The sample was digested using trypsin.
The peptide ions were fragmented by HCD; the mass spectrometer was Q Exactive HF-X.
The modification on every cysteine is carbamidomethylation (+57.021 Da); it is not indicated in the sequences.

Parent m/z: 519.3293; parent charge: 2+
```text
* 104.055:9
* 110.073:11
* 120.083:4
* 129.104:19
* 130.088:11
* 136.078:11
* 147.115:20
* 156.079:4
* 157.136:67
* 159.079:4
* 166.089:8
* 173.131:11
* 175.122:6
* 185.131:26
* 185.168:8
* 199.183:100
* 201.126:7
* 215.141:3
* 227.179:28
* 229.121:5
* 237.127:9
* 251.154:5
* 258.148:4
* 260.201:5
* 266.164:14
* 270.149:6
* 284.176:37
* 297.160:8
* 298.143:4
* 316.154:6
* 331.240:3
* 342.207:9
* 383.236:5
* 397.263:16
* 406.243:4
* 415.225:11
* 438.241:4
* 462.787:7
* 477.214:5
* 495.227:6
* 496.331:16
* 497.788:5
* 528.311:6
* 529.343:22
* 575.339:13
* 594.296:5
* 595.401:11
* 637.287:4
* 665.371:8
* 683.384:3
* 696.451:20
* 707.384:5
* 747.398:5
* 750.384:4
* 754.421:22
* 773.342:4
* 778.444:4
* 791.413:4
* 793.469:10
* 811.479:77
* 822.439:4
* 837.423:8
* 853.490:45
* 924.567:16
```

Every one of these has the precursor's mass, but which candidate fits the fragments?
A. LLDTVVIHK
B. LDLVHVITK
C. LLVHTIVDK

A, that is, LLDTVVIHK. Totals of matched b and y ions: 12 for A, 6 for B and 7 for C.

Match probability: 99%
Assigned peaks: 110.073 immonium H, 129.104 y1-H2O, 130.088 y1-NH3, 147.115 y1, 173.131 internal-TV-CO, 199.183 a2, 201.126 internal-TV, 227.179 b2, 229.121 internal-LD, 251.154 internal-IH, 266.164 y2-H2O, 284.176 y2, 298.143 internal-DTV-H2O, 316.154 internal-DTV, 342.207 b3, 397.263 y3, 406.243 y7(2+), 415.225 internal-DTVV, 462.787 y8(2+), 496.331 y4, 595.401 y5, 696.451 y6, 793.469 y7-H2O, 811.479 y7, 924.567 y8